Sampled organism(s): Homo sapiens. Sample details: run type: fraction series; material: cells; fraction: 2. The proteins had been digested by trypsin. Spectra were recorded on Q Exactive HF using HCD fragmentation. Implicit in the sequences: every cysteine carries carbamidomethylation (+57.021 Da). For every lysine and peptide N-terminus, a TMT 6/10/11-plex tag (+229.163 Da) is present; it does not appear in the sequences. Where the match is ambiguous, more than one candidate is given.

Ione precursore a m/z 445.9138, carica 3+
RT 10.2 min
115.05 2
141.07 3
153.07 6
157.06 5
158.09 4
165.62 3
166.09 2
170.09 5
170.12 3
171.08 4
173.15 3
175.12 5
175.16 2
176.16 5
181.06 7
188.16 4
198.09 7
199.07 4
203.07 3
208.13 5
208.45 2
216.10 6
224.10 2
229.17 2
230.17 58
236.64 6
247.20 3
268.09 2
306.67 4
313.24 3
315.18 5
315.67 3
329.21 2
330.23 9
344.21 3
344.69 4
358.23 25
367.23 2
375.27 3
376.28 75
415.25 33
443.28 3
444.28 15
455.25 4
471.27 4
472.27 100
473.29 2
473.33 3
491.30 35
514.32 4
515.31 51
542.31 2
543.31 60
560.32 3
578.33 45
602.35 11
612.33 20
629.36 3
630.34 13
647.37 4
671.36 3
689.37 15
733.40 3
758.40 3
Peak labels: 115.05 (GG internal), 198.09 (SQ-H2O internal), 203.07 (SD internal), 216.10 (SQ internal), 230.17 (intact tag), 330.23 (a1), 344.69 (y4-H2O++), 358.23 (b1), 376.28 (y1), 415.25 (b2), 444.28 (a3), 455.25 (b3-NH3), 472.27 (b3), 473.29 (y2-H2O), 491.30 (y2), 515.31 (a4), 543.31 (b4), 560.32 (y3-H2O), 578.33 (y3), 602.35 (a5), 612.33 (b5-H2O), 630.34 (b5), 689.37 (y4-NH3), 758.40 (b6)
Sequences that fit:
1) QGGASQSDK [confident]
Modified residues: only the fixed ones; Precursor mass error: -0.0 ppm; Intensity explained: 81%; Cleavages seen: 8 of 8; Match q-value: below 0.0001; Source protein: Solute carrier family 2, facilitated glucose transporter member 1 (SLC2A1, P11166); Location: 469-477; Protein's organism: Homo sapiens; Precursor neutral mass: 1334.720 Da